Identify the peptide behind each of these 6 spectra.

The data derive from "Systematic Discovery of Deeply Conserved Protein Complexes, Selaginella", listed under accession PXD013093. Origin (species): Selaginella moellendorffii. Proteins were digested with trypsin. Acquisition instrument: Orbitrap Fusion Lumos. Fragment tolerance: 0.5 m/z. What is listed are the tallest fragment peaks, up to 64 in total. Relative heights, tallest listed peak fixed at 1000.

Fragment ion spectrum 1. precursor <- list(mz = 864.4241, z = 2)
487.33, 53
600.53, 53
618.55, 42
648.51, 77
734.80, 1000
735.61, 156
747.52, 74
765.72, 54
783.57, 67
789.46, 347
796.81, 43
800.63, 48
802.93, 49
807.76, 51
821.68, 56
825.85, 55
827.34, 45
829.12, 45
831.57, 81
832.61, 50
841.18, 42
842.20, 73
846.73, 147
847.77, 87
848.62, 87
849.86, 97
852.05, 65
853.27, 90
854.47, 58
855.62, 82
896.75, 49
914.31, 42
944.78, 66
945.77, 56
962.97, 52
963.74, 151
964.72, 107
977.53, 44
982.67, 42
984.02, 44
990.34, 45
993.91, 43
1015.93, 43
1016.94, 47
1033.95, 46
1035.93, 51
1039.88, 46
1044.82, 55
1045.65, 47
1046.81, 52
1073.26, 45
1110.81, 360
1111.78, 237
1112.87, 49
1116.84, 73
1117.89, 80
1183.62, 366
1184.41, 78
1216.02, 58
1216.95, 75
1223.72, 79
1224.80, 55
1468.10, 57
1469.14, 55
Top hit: EMPFIFDTVWDVTK (confidence 0.99)
Mods: none
Theoretical neutral mass: 1726.8276 Da
Error: +3.5 ppm
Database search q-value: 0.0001
Peak annotations: 734.80 -> y12 2+ | 1110.81 -> y9 | 1111.78 -> y9 iso1 | 963.74 -> y8 | 964.72 -> y8 iso1 | 848.62 -> y7 | 855.62 -> precursor-H2O 2+ | 831.57 -> y7-NH3 | 1223.72 -> y10 | 648.51 -> y5 | 1224.80 -> y10 iso1 | 487.33 -> b4-H2O | 600.53 -> b5-H2O | 832.61 -> y7-NH3 iso1 | 618.55 -> b5

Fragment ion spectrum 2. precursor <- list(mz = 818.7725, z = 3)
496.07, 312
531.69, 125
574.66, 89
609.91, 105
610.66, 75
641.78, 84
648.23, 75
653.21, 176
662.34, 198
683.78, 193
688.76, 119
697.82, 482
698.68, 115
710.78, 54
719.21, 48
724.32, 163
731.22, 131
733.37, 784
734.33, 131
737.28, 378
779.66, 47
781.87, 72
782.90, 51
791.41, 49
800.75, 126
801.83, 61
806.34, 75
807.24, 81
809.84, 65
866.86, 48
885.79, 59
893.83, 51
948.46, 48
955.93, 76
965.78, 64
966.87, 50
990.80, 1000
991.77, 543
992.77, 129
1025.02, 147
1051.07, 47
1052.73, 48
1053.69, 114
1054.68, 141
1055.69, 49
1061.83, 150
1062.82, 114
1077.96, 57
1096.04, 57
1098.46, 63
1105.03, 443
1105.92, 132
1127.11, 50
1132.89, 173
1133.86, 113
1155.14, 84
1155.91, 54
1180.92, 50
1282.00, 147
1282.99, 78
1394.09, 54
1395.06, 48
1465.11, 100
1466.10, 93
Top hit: FVPLSELIHNTAAAPNDSAVFLK (confidence 0.99)
Mods: none
Theoretical neutral mass: 2453.2955 Da
Error: +0.1 ppm
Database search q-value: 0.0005
Peak annotations: 990.80 -> y9 | 733.37 -> b14 2+ | 991.77 -> y9 iso1 | 697.82 -> b13 2+ | 1105.03 -> y21 2+ | 496.07 -> y9 2+ | 662.34 -> b12 2+ | 653.21 -> y13 2+ or b12-H2O 2+ | 1132.89 -> y11 or b10-H2O | 724.32 -> b14-H2O 2+ | 1061.83 -> y10 | 1025.02 -> b20 2+ | 531.69 -> y10 2+ | 688.76 -> b13-H2O 2+ | 1062.82 -> y10 iso1 | 1465.11 -> b14 | 1466.10 -> b14 iso1 | 781.87 -> b15 2+ | 1098.46 -> b21 2+ | 1394.09 -> b13 | 893.83 -> y8 | 1395.06 -> b13 iso1 | 779.66 -> y7

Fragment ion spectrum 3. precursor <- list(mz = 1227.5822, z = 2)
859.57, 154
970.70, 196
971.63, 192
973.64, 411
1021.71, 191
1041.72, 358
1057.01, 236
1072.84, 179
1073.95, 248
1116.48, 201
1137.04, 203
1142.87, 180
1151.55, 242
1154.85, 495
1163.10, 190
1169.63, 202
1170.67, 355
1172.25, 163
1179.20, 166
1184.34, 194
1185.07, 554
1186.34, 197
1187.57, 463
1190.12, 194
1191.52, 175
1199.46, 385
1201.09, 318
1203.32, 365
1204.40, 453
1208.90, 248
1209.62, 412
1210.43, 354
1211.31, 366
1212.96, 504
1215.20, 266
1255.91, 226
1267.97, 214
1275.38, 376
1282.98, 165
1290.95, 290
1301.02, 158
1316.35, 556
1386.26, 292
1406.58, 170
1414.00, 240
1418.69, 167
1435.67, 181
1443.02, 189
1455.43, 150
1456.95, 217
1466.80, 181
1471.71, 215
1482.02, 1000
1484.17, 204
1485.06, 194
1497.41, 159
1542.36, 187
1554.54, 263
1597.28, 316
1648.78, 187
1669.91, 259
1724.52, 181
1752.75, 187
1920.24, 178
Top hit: KYQDEGHDTIILAGAEYGSGSSR (confidence 0.90)
Mods: none
Theoretical neutral mass: 2453.1459 Da
Error: +1.6 ppm
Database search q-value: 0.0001
Peak annotations: 1482.02 -> y15 | 1154.85 -> y12 | 1187.57 -> b10 | 973.64 -> b8 | 1041.72 -> y11 | 1170.67 -> b10-NH3 | 1597.28 -> y16 | 1414.00 -> b12 | 1267.97 -> y13 | 1169.63 -> b10-H2O | 970.70 -> y10 | 1920.24 -> y19 | 1301.02 -> b11

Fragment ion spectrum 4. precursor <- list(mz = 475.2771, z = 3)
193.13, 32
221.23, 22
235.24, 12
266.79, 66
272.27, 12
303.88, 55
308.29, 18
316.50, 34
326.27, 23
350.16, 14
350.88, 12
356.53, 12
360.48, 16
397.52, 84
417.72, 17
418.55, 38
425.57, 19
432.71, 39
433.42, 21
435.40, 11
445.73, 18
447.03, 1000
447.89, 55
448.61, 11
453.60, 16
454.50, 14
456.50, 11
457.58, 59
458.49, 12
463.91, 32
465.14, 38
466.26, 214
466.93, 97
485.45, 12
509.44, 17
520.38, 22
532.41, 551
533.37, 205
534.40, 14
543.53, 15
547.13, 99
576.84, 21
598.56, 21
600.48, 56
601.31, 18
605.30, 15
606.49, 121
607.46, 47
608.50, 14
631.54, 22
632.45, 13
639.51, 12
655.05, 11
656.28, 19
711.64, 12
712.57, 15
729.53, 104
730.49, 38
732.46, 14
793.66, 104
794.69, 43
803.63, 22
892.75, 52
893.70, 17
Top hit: LARPVAGGAVPYPR (confidence 0.90)
Mods: none
Theoretical neutral mass: 1422.8096 Da
Error: -0.1 ppm
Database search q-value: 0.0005
Peak annotations: 447.03 -> b10 2+ | 532.41 -> y4 | 533.37 -> y4 iso1 | 793.66 -> b9 | 397.52 -> b9 2+ | 266.79 -> y4 2+ | 892.75 -> b10 | 794.69 -> b9 iso1 | 316.50 -> y5 2+ | 631.54 -> y5 | 520.38 -> b5-NH3 | 893.70 -> b10 iso1

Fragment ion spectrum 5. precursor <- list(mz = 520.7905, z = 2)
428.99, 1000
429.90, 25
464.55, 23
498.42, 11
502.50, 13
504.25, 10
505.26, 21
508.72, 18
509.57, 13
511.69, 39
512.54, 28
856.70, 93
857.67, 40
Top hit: LAPDEINIR (confidence 0.90)
Mods: none
Theoretical neutral mass: 1039.5662 Da
Error: +0.2 ppm
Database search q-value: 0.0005
Peak annotations: 428.99 -> y7 2+ | 856.70 -> y7 | 857.67 -> y7 iso1 | 511.69 -> precursor-H2O 2+ | 464.55 -> y8 2+

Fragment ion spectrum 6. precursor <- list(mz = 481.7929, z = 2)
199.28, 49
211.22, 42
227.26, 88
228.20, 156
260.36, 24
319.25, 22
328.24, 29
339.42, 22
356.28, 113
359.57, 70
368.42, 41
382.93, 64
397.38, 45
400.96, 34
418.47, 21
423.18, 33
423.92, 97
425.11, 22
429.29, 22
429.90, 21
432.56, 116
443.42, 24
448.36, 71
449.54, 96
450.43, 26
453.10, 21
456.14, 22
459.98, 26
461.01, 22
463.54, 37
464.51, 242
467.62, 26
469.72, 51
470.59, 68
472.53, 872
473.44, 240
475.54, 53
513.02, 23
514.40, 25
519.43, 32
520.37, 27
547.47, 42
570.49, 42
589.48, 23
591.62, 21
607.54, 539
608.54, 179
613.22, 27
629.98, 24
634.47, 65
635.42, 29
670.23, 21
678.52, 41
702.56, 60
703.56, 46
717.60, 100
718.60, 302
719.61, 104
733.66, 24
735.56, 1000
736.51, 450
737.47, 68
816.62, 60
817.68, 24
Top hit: VQQPIHLK (confidence 0.99)
Mods: none
Theoretical neutral mass: 961.5709 Da
Error: +0.4 ppm
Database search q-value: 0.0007
Peak annotations: 735.56 -> y6 | 472.53 -> precursor-H2O 2+ | 607.54 -> y5 | 736.51 -> y6 iso1 | 608.54 -> y5 iso1 | 228.20 -> b2 | 432.56 -> y7 2+ | 356.28 -> b3 | 816.62 -> b7 | 397.38 -> y3 | 211.22 -> b2-NH3 | 328.24 -> a3 | 260.36 -> y2 | 817.68 -> b7 iso1